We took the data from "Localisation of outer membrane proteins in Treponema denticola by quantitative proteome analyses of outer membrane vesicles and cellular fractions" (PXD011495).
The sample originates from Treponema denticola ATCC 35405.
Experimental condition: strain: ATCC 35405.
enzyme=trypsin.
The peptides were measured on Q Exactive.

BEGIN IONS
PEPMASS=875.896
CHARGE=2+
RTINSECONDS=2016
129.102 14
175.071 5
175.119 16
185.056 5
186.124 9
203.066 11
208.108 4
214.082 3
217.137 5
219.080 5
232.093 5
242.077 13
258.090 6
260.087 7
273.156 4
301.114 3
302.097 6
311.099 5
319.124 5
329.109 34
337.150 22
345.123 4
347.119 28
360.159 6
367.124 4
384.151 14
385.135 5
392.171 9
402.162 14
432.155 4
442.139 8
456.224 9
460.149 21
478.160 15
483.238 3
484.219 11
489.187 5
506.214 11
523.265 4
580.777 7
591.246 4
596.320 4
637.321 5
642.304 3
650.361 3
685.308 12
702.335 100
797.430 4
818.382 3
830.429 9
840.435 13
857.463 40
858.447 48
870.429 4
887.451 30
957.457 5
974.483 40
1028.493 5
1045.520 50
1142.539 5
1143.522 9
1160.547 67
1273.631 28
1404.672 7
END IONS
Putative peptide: DSGSMIDASGKPVNGC[+57.0215]R (near certain, 99%)
Modified residues: carbamidomethylation on C16
Backbone bonds with an ion: 14 of 16
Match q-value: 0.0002
Species: Treponema denticola
Precursor neutral mass: 1749.777 Da
Residues whose order the peaks leave open: P12-V13, G15-C16
Assignments: [(175.071, "a2"), (175.119, "y1"), (185.056, "b2-H2O"), (186.124, "int GK"), (203.066, "b2"), (219.080, "int SM"), (232.093, "a3"), (242.077, "b3-H2O"), (260.087, "b3"), (273.156, "int SGK"), (319.124, "a4"), (329.109, "b4-H2O"), (347.119, "b4"), (360.159, "int MID"), (392.171, "y3"), (460.149, "b5-H2O"), (478.160, "b5"), (489.187, "y4-NH3"), (506.214, "y4"), (523.265, "y10++"), (580.777, "y11++"), (591.246, "b6"), (637.321, "y12++"), (685.308, "y6-NH3"), (702.335, "y6"), (818.382, "y16++"), (830.429, "y7"), (870.429, "y8-NH3"), (887.451, "y8"), (957.457, "y9-NH3"), (974.483, "y9"), (1028.493, "y10-NH3"), (1045.520, "y10"), (1142.539, "y11-H2O"), (1143.522, "y11-NH3"), (1160.547, "y11"), (1273.631, "y12"), (1404.672, "y13")]